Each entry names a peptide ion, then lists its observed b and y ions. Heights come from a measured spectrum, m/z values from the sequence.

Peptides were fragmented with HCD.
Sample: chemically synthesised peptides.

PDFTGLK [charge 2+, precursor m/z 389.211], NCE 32
147.1128(85) <y1>
213.0870(68) <b2>
260.1969(26) <y2>
317.2183(54) <y3>
360.1554(13) <b3>
418.2660(50) <y4>
461.2031(2) <b4>
518.2245(11) <b5>
565.3344(51) <y5>
680.3614(100) <y6>

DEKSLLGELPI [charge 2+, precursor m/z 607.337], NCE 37
132.1019(1) <y1>
229.1547(100) <y2>
245.0768(1) <b2>
342.2387(3) <y3>
373.1718(2) <b3>
460.2038(2) <b4>
573.2878(3) <b5>
686.3719(3) <b6>
872.4360(6) <b8>
985.5201(3) <b9>

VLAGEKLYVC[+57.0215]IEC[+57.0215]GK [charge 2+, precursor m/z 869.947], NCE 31
147.1128(13) <y1>
204.1343(38) <y2>
213.1598(56) <b2>
284.1969(10) <b3>
341.2183(7) <b4>
364.1649(96) <y3>
470.2609(18) <b5>
487.2895(3) <b9^2+>
493.2075(49) <y4>
567.3048(4) <b10^2+>
598.3559(20) <b6>
606.2916(22) <y5>
635.3201(19) <y10^2+>
699.8414(5) <y11^2+>
711.4399(47) <b7>
728.3522(25) <y12^2+>
763.8707(81) <y13^2+>
766.3222(70) <y6>
820.4128(38) <y14^2+>
865.3906(55) <y7>
874.5033(26) <b8>
973.5717(22) <b9>
1028.4540(100) <y8>
1133.6023(15) <b10>
1141.5381(69) <y9>
1246.6864(10) <b11>
1269.6329(33) <y10>
1375.7290(14) <b12>
1398.6755(12) <y11>
1455.6970(21) <y12>
1526.7341(27) <y13>
1535.7596(3) <b13>

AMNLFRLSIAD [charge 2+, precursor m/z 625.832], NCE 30
134.0448(40) <y1>
203.0849(46) <b2>
205.0819(94) <y2>
317.1278(60) <b3>
318.1660(6) <y3>
430.2119(10) <b4>
467.2524(14) <b8^2+>
674.3832(29) <y6>
733.3814(20) <b6>
821.4516(96) <y7>
846.4655(18) <b7>
933.4975(69) <b8>
934.5356(60) <y8>
1046.5815(76) <b9>
1048.5786(100) <y9>
1117.6187(9) <b10>

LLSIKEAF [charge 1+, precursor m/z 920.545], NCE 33
166.0863(6) <y1>
227.1754(56) <b2>
314.2074(100) <b3>
366.1660(3) <y3>
427.2915(4) <b4>
494.2609(70) <y4>
555.3865(9) <b5>
607.3450(9) <y5>
684.4291(71) <b6>
694.3770(10) <y6>
755.4662(38) <b7>

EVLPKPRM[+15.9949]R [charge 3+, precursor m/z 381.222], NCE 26
175.1190(1) <y1>
229.1183(6) <b2>
288.1577(3) <y4^2+>
352.2052(5) <y5^2+>
400.7316(100) <y6^2+>
457.2737(41) <y7^2+>
506.8079(4) <y8^2+>
575.3082(1) <y4>

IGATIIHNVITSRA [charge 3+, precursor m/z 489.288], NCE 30
171.1128(22) <b2>
242.1499(4) <b3>
343.1976(14) <b4>
434.2358(13) <y4>
449.2487(30) <y8^2+>
456.2816(4) <b5>
505.7907(16) <y9^2+>
547.3198(15) <y5>
562.3328(10) <y10^2+>
612.8566(21) <y11^2+>
646.3882(10) <y6>
648.3751(18) <y12^2+>
676.8859(100) <y13^2+>
760.4312(31) <y7>
897.4901(38) <y8>
919.5359(4) <b9>
1010.5742(17) <y9>

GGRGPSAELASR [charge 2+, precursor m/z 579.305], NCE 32
115.0502(7) <b2>
175.1190(63) <y1>
262.1510(12) <y2>
271.1513(67) <b3>
328.1728(16) <b4>
333.1881(15) <y3>
356.6723(8) <b8^2+>
413.2143(14) <b9^2+>
415.7220(14) <y8^2+>
444.2327(7) <y9^2+>
446.2722(67) <y4>
448.7329(7) <b10^2+>
492.2489(3) <b11^2+>
512.2576(4) <b6>
522.2833(13) <y10^2+>
550.7940(3) <y11^2+>
575.3148(26) <y5>
583.2947(16) <b7>
646.3519(20) <y6>
712.3373(74) <b8>
733.3839(17) <y7>
825.4213(28) <b9>
830.4366(49) <y8>
887.4581(100) <y9>
896.4584(33) <b10>
983.4905(29) <b11>

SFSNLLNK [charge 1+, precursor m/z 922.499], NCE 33
147.1128(14) <y1>
235.1077(64) <b2>
261.1557(70) <y2>
322.1397(19) <b3>
374.2398(57) <y3>
436.1827(46) <b4>
487.3239(22) <y4>
549.2667(100) <b5>
601.3668(9) <y5>
662.3508(11) <b6>
688.3988(17) <y6>
835.4672(2) <y7>